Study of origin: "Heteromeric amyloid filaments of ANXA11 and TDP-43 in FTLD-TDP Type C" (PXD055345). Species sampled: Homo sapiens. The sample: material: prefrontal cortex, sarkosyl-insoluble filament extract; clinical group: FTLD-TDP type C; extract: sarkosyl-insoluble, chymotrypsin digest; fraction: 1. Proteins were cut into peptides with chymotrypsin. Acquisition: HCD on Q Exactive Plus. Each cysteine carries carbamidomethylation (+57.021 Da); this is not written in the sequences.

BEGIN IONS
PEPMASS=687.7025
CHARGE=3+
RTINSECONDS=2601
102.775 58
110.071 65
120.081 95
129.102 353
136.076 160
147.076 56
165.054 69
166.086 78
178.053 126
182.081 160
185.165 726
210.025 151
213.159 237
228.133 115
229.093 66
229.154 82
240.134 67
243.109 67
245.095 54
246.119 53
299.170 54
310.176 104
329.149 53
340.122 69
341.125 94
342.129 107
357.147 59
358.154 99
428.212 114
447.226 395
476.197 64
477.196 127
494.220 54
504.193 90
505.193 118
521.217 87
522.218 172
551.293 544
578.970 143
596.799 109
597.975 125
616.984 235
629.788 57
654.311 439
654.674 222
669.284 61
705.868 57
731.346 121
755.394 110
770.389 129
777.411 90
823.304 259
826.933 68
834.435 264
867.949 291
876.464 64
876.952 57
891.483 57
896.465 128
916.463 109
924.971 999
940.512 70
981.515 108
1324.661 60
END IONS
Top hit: VLGGPGAGKGTQCARIVEKY
How sure: 90%
Error: +1.0 ppm; Matched intensity: 43%; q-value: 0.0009; Neutral mass: 2060.086 Da
Annotation:
m/z 924.971: y18(2+)
m/z 185.165: a2
m/z 867.949: y16(2+)
m/z 213.159: b2
m/z 616.984: y18(3+)
m/z 654.674: y19(3+)
m/z 182.081: y1
m/z 136.076: imm. Y
m/z 896.465: y17(2+)
m/z 597.975: y17(3+)
m/z 228.133: internal-LGG
m/z 755.394: y13(2+)
m/z 916.463: y18-17(2+)
m/z 981.515: y19(2+)
m/z 310.176: y2
m/z 940.512: b19(2+)
m/z 876.464: b18(2+)
m/z 1324.661: y11
m/z 705.868: b15(2+)
m/z 147.076: y2-17(2+)